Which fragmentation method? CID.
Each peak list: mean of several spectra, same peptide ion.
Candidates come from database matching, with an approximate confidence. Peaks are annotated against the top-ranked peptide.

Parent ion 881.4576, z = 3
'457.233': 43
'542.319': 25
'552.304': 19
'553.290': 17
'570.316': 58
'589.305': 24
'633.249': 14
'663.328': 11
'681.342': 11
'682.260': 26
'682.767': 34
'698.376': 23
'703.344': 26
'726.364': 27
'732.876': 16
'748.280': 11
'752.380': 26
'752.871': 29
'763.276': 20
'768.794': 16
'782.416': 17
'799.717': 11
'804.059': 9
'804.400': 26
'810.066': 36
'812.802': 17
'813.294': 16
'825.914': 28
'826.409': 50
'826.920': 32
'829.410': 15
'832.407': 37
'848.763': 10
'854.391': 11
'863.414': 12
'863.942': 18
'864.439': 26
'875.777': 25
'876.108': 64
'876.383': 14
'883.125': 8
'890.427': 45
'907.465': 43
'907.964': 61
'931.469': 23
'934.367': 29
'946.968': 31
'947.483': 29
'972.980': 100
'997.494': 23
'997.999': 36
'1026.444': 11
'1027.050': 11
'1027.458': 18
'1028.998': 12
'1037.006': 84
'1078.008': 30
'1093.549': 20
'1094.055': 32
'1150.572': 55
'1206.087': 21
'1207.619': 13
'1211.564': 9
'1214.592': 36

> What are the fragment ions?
{"457.23": "b4", "542.32": "a5", "552.30": "b5-H2O", "553.29": "b5-NH3", "570.32": "b5", "589.31": "y5", "681.34": "b6-NH3", "698.38": "b6", "726.36": "y6", "732.88": "y12²⁺", "782.42": "y13²⁺", "810.07": "y20³⁺", "829.41": "b7", "863.41": "y7", "863.94": "y14²⁺", "864.44": "y14²⁺+i", "875.78": "p-NH3³⁺", "876.11": "p-NH3³⁺+i", "907.47": "y15²⁺", "907.96": "y15²⁺+i", "972.98": "y16²⁺", "1037.01": "y17²⁺", "1093.55": "y18²⁺", "1094.06": "y18²⁺+i", "1150.57": "y19²⁺", "1206.09": "y20-NH3²⁺", "1214.59": "y20²⁺"}

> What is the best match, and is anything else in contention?
TLQNLQMSYVDLFLIHHPVSMR
Confidence: 99%